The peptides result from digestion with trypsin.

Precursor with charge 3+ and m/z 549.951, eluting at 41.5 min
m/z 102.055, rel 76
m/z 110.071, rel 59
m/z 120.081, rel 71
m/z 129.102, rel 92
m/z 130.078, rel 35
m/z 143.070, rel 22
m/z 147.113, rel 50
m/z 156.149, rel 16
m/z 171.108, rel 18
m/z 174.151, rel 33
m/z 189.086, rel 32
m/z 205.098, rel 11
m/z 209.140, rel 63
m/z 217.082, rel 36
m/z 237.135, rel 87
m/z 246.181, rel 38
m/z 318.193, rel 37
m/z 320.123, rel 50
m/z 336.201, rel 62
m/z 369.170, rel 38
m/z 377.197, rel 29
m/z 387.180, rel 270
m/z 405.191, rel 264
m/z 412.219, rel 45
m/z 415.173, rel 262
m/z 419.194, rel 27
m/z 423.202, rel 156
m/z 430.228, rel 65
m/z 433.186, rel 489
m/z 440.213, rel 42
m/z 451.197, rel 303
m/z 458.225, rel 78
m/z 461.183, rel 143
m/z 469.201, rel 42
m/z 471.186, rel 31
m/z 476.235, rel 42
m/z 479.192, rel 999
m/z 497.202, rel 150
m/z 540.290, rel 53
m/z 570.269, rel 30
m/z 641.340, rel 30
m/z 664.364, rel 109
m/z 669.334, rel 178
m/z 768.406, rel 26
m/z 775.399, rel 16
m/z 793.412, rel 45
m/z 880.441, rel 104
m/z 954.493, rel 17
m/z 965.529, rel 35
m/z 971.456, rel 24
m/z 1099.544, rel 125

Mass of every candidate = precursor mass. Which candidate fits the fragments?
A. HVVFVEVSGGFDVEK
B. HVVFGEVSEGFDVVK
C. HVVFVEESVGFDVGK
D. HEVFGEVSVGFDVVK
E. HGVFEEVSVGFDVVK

B, which is HVVFGEVSEGFDVVK. The matched b and y ions number 4 for A, 10 for B, 3 for C, 4 for D and 4 for E.

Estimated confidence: high
Fragment matches:
147.11: y1
246.18: y2
664.36: y6
793.41: y7
880.44: y8
237.14: b2
336.20: b3
540.29: b5
669.33: b6
768.41: b7
129.10: y1-18
775.40: y7-18
318.19: b3-18
209.14: a2
641.34: a6
102.06: E immonium
110.07: H immonium
120.08: F immonium